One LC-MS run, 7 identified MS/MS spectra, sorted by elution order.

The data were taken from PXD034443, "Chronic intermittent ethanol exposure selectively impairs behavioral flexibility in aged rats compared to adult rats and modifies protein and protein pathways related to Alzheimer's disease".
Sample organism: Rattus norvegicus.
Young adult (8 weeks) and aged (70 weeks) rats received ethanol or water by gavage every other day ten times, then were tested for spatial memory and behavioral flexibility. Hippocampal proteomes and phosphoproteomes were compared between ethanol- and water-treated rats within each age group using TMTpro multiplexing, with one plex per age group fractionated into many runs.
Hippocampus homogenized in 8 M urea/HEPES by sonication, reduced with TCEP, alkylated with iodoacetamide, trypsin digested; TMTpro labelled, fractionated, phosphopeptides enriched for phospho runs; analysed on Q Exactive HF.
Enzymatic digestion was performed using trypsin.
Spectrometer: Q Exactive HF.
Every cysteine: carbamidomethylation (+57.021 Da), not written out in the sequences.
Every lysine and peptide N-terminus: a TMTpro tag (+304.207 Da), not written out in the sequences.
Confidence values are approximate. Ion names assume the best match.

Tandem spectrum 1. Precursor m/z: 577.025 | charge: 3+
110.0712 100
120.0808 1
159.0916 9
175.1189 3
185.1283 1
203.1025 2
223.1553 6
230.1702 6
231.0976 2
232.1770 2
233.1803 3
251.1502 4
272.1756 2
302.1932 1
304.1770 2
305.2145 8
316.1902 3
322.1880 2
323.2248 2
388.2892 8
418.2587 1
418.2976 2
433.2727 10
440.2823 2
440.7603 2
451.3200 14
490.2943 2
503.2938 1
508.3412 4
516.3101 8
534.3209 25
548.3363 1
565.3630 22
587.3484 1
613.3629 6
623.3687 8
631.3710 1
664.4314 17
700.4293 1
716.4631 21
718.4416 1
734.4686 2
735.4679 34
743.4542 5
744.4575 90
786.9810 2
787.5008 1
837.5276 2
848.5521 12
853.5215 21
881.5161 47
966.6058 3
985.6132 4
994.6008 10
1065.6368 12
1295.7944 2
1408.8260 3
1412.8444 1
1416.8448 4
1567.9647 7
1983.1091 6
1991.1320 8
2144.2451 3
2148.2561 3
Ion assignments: 110.0712 -> imm H, 185.1283 -> IA internal, 223.1553 -> LH-CO internal, 251.1502 -> LH internal, 305.2145 -> cleaved tag, 322.1880 -> HIA internal, 433.2727 -> b1, 451.3200 -> y1, 516.3101 -> b2-H2O, 534.3209 -> b2, 548.3363 -> y2-NH3, 565.3630 -> y2, 613.3629 -> b3-H2O, 631.3710 -> b3, 664.4314 -> y3, 716.4631 -> a4, 718.4416 -> y4-NH3, 735.4679 -> y4, 744.4575 -> b4, 848.5521 -> y5, 853.5215 -> a5, 881.5161 -> b5, 966.6058 -> a6, 985.6132 -> y6, 994.6008 -> b6, 1065.6368 -> b7
Interpretation: QTPLHIAVNK (firm, 99%)

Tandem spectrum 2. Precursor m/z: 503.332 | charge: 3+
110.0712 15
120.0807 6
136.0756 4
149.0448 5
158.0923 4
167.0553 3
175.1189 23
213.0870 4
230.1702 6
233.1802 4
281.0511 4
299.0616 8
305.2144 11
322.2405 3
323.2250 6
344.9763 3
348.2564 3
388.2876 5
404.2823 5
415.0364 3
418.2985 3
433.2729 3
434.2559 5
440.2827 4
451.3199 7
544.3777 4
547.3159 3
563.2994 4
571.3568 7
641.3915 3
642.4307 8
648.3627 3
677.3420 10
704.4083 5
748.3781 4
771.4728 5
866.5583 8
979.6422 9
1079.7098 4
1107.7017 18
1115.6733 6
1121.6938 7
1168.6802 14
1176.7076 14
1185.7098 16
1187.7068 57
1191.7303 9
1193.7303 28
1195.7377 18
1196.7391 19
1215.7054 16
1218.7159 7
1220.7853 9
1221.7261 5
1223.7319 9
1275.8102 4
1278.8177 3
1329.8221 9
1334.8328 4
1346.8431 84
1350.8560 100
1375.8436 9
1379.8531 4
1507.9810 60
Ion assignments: 158.0923 -> y1-NH3, 175.1189 -> y1, 305.2144 -> cleaved tag, 642.4307 -> y5, 771.4728 -> y6, 866.5583 -> b2, 979.6422 -> b3, 1079.7098 -> a4, 1107.7017 -> b4, 1220.7853 -> b5, 1507.9810 -> parent
Interpretation: KEIQLLR (good, 90%)

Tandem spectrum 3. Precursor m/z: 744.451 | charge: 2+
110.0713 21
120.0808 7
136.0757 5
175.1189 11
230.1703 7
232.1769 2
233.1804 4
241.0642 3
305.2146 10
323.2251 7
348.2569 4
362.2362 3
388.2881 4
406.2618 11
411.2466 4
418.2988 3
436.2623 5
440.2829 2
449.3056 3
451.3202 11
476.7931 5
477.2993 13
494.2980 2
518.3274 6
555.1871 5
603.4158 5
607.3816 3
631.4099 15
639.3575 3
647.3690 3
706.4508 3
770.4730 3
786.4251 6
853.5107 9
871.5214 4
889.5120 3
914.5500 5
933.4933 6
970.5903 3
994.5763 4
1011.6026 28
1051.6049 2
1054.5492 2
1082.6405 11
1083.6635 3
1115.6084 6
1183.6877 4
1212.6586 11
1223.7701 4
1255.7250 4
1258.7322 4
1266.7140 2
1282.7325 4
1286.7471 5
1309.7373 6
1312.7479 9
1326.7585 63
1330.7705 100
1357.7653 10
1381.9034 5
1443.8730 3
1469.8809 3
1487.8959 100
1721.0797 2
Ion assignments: 175.1189 -> y1, 305.2146 -> cleaved tag, 406.2618 -> b1, 449.3056 -> a2, 477.2993 -> b2, 770.4730 -> b5, 853.5107 -> b6-H2O, 871.5214 -> b6, 914.5500 -> y8, 970.5903 -> b7, 994.5763 -> y9-NH3, 1011.6026 -> y9, 1082.6405 -> y10, 1487.8959 -> parent
Interpretation: TAPPVTVLVMR (firm, 99%)

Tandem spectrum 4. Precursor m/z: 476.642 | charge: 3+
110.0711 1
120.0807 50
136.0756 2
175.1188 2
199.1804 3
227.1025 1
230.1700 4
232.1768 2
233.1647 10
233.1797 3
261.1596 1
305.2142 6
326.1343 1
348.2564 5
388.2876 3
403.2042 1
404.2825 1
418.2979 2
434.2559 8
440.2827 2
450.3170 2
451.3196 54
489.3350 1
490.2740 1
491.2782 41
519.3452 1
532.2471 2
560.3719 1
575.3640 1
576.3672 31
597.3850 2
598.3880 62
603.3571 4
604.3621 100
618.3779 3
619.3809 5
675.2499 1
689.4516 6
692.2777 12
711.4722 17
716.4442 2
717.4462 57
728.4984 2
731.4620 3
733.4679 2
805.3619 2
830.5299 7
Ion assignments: 120.0807 -> imm F, 233.1647 -> LF-CO internal, 261.1596 -> LF internal, 305.2142 -> cleaved tag, 434.2559 -> b1, 451.3196 -> y1, 491.2782 -> b2, 576.3672 -> a3, 598.3880 -> y2, 604.3621 -> b3, 689.4516 -> a4, 711.4722 -> y3, 717.4462 -> b4, 830.5299 -> b5
Interpretation: EGIILFK (firm, 99%)

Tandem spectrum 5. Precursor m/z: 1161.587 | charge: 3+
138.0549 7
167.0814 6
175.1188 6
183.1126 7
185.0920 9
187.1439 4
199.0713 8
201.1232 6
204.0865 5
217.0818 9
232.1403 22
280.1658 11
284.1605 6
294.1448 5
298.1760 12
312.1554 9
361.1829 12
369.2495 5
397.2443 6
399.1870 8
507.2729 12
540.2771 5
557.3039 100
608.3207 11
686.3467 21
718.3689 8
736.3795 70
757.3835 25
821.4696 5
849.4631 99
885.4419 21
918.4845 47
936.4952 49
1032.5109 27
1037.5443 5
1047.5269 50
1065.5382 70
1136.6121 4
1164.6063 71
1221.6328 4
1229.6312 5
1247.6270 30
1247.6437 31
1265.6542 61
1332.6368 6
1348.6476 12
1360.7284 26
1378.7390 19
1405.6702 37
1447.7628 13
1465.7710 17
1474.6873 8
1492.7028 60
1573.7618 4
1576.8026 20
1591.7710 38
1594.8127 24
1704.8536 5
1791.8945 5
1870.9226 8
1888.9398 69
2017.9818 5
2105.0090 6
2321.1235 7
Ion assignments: 167.0814 -> PS-H2O internal, 175.1188 -> y1, 183.1126 -> LS-H2O internal, 185.0920 -> PS internal, 199.0713 -> DT-H2O internal, 201.1232 -> LS internal, 217.0818 -> DT internal, 232.1403 -> y2, 280.1658 -> PSI-H2O internal, 298.1760 -> PSI internal, 361.1829 -> y3, 397.2443 -> PSIV internal, 507.2729 -> b2, 540.2771 -> y5-NH3, 557.3039 -> y5, 608.3207 -> b3, 686.3467 -> y6, 718.3689 -> b4-H2O, 736.3795 -> b4, 757.3835 -> y7, 821.4696 -> a5, 849.4631 -> b5, 885.4419 -> y8, 918.4845 -> b6-H2O, 936.4952 -> b6, 1032.5109 -> y9, 1037.5443 -> a7, 1047.5269 -> b7-H2O, 1065.5382 -> b7, 1136.6121 -> a8, 1164.6063 -> b8, 1247.6437 -> b9-H2O, 1265.6542 -> b9, 1348.6476 -> y12, 1360.7284 -> b10-H2O, 1378.7390 -> b10, 1405.6702 -> y13, 1447.7628 -> b11-H2O, 1465.7710 -> b11, 1474.6873 -> y14-H2O, 1492.7028 -> y14, 1573.7618 -> y15-H2O, 1576.8026 -> b12-H2O, 1591.7710 -> y15, 1594.8127 -> b12, 1704.8536 -> y16, 1791.8945 -> y17, 1870.9226 -> y18-H2O, 1888.9398 -> y18, 2017.9818 -> y19, 2105.0090 -> y20
Interpretation: SDTQLSEVTLSEPSIVSGTSQFQAEPVEGR (firm, 99%)

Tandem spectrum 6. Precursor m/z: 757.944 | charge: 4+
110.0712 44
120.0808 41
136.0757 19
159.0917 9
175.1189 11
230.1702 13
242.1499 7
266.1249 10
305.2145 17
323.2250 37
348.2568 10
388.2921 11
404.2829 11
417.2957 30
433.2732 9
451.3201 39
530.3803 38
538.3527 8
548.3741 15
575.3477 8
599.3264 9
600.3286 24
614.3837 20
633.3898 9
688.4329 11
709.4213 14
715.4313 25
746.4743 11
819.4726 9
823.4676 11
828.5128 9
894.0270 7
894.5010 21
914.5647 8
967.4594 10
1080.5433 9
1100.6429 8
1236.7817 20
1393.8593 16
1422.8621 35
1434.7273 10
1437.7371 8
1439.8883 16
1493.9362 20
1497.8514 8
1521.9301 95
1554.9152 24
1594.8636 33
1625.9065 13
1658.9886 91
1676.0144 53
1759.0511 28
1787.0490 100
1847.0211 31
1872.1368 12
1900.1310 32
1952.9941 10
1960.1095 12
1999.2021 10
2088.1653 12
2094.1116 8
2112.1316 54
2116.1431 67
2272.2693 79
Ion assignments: 136.0757 -> imm Y, 305.2145 -> cleaved tag, 433.2732 -> b1, 451.3201 -> y1, 614.3837 -> y2, 709.4213 -> b3, 715.4313 -> y3, 823.4676 -> b4, 828.5128 -> y4, 894.5010 -> b5, 1422.8621 -> b7-NH3, 1439.8883 -> b7, 1554.9152 -> b8, 1847.0211 -> b10, 1960.1095 -> b11, 2088.1653 -> b12
Interpretation: QYINAIKDYELQLITYK (firm, 99%)

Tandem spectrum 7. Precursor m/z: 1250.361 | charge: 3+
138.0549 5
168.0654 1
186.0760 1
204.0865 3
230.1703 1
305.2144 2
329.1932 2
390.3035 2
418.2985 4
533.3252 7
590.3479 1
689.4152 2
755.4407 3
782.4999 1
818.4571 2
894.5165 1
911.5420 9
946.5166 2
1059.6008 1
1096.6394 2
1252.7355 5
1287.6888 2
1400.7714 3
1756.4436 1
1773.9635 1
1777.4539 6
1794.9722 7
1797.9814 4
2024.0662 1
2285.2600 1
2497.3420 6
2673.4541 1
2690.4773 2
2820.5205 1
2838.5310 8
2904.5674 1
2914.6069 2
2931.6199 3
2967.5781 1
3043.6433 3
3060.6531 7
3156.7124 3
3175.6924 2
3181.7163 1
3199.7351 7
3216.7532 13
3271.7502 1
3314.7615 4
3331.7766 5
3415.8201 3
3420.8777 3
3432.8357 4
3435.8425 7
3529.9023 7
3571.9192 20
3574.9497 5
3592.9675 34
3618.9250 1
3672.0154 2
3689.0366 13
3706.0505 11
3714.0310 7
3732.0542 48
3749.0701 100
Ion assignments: 305.2144 -> cleaved tag, 329.1932 -> y3, 390.3035 -> a1, 418.2985 -> b1, 533.3252 -> b2, 590.3479 -> b3, 689.4152 -> b4, 782.4999 -> y7, 818.4571 -> b5, 894.5165 -> y8-NH3, 911.5420 -> y8, 946.5166 -> b6, 1059.6008 -> b7, 1252.7355 -> y11, 1287.6888 -> b9, 1400.7714 -> b10, 2024.0662 -> y18, 2285.2600 -> b18, 2497.3420 -> b20, 2673.4541 -> y24-NH3, 2690.4773 -> y24, 2820.5205 -> b23-H2O, 2838.5310 -> b23, 2914.6069 -> y26-NH3, 2931.6199 -> y26, 2967.5781 -> b24, 3043.6433 -> y27-NH3, 3060.6531 -> y27, 3199.7351 -> y29-NH3, 3216.7532 -> y29, 3314.7615 -> y30-NH3, 3331.7766 -> y30, 3420.8777 -> b28, 3574.9497 -> b30, 3749.0701 -> parent
Interpretation: IDGVEQLNNILVIGMTNRPDLIDEALLRPGR (firm, 99%)